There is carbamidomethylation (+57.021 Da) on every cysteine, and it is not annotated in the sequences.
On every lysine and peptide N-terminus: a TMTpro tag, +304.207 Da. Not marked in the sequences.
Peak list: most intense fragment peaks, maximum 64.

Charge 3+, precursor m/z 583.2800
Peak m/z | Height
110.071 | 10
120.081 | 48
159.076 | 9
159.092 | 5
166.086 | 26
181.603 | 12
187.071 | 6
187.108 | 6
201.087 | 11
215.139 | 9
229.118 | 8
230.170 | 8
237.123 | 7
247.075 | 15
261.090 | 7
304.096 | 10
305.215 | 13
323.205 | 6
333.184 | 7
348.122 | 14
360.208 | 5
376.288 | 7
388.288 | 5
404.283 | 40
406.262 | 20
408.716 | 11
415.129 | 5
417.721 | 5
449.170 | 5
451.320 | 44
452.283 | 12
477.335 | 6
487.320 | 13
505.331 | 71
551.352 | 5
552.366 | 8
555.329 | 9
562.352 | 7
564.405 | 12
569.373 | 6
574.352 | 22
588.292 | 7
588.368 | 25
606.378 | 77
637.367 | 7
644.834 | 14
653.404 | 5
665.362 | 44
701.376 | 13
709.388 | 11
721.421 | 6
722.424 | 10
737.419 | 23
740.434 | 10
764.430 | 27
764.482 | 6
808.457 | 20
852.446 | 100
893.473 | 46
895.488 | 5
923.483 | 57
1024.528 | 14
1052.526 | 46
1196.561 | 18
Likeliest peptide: TVCVEMGDVESAF, 0.99
Modifications: only the fixed ones
Formula: C68[13C]7H119N15[15N]2O26S2
Monoisotopic mass: 1746.8129 Da
Intensity explained: 31%
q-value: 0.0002
From protein: 4-trimethylaminobutyraldehyde dehydrogenase (Aldh9a1, Q9JLJ2)
Species: Mus musculus
Measured neutral mass: 1746.818 Da
Order taken from the database: M6-D8, V9-S11
Peak identities:
  120.081 immonium F
  166.086 y1
  237.123 y2
  304.096 internal MGD
  305.215 cleaved tag
  406.262 b1
  477.335 a2
  487.320 b2-H2O
  505.331 b2
  637.367 a3
  665.362 b3
  764.430 b4
  893.473 b5
  1196.561 b8

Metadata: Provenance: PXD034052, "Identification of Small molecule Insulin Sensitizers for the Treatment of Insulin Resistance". The analysed material came from Mus musculus. Recorded for this sample: multiplex: pooled TMTpro-16plex channels of mixed experimental conditions. Enzyme: trypsin. The instrument in this experiment was Orbitrap Eclipse; ions were fragmented by HCD.